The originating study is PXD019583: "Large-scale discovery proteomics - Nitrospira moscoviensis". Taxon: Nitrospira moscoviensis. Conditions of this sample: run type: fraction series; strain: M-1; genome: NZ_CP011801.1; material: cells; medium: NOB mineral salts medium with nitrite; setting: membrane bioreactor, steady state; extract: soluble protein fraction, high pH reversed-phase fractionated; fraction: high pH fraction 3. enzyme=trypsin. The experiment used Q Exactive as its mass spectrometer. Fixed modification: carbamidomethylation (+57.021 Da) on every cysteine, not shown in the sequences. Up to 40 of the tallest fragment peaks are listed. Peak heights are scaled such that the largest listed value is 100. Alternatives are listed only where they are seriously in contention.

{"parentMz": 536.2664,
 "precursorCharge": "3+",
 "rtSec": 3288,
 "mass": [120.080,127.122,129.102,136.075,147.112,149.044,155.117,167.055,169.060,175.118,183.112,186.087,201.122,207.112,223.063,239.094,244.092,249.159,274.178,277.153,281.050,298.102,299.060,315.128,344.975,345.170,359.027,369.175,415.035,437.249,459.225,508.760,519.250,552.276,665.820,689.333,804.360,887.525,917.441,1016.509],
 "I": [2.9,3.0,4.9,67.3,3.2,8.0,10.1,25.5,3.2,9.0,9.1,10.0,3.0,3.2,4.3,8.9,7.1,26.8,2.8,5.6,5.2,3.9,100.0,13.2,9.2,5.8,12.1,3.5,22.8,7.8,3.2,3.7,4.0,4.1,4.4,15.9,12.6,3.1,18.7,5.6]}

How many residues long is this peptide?
Number of residues: 13.

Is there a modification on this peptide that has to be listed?
No reportable modification.

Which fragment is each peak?
imm Y (136.075), a2 (249.159), y7 (917.441), y5 (689.333), int. ANE (315.128), y6 (804.360), int. AN (186.087), y1 (175.118), y3 (437.249), int. NE (244.092), y5^2 (345.170), y8 (1016.509), b2 (277.153), y11^2 (665.820), y4 (552.276), b9-18^2 (519.250), y8^2 (508.760), y7^2 (459.225)

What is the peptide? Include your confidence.
LYANEVLDHDYVR
ID confidence: 99%